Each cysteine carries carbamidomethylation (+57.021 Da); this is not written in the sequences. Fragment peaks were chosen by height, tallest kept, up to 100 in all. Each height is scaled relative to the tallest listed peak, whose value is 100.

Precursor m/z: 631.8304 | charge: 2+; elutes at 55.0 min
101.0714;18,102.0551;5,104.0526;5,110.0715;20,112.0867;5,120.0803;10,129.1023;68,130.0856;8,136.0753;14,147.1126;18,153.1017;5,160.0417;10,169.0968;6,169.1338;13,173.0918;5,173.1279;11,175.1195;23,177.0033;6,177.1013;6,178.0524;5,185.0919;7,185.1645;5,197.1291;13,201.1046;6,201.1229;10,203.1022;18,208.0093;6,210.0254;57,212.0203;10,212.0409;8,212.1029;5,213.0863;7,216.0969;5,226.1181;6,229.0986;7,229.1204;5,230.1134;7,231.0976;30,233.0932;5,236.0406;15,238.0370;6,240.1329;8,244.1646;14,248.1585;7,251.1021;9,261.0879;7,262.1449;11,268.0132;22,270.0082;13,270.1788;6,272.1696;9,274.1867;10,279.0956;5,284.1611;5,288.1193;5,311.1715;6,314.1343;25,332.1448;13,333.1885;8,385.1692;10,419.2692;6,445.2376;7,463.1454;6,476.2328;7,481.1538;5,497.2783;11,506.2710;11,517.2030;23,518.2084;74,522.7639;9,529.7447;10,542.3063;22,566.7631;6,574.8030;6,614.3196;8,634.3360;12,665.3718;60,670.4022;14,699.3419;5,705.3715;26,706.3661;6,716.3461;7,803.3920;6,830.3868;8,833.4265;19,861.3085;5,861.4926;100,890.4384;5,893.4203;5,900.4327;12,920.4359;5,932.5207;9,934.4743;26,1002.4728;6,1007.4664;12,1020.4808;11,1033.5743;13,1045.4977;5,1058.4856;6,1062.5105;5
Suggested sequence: LSQTQAQMLSR
P(correct): 0.90
Other contenders: nothing close
PTMs: none
Elemental formula: C51H91N17O18S
Precursor error: +1.1 ppm
Protein match: Uncharacterized protein (DPMN_173269, A0A9D4E3S5)
Stretches of unproven order: L1-S2, M8-S10
Matched peaks:
101.07	imm(Q)
104.05	imm(M)
112.09	imm(R-NH3)
173.13	a2
175.12	y1
201.12	b2
311.17	b3-H2O
506.27	y4
522.76	y9-H2O(2+)
634.34	y5
705.37	y6
833.43	y7
934.47	y8
1045.50	y9-NH3

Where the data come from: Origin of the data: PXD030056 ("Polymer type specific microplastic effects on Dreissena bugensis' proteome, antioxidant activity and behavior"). Sample source (organism): Dreissena rostriformis bugensis. Digested with trypsin. Instrument for these spectra: Q Exactive HF-X.